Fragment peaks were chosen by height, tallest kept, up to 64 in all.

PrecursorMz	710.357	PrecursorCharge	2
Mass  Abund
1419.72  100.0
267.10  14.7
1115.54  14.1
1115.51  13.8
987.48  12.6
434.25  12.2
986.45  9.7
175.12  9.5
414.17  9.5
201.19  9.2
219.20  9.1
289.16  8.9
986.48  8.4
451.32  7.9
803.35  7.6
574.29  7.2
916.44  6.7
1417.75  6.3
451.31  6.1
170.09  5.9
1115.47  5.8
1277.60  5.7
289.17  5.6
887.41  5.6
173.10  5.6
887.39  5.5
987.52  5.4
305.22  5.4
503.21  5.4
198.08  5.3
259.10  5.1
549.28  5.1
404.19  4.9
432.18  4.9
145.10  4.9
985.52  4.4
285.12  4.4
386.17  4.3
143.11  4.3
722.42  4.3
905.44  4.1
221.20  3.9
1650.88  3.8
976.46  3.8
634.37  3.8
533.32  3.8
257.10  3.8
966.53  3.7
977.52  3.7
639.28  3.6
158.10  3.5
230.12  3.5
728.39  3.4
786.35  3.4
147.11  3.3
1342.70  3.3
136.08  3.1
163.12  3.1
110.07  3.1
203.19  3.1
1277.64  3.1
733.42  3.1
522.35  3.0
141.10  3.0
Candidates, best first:
#1 [iTRAQ8plex]-EVTFGEMFR (0.90)
Modified residues: an iTRAQ 8-plex tag on the N-terminus | Theoretical neutral mass: 1418.7171 Da | Matched intensity: 30% | Bond coverage: 4 of 8 | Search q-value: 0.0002
Peaks accounted for: 639.28 is y5, 786.35 is y6, 887.41 is y7, 986.48 is y8, 434.25 is b1, 533.32 is b2, 634.37 is b3, 1419.72 is precursor

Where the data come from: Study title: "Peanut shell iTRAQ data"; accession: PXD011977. Organism(s): Arachis hypogaea. The sample: run type: fraction series; material: shell; extract: high-pH reversed-phase peptide fraction; itraq channels: mixed treatment conditions. Cleavage enzyme: trypsin. Measured on TripleTOF 5600.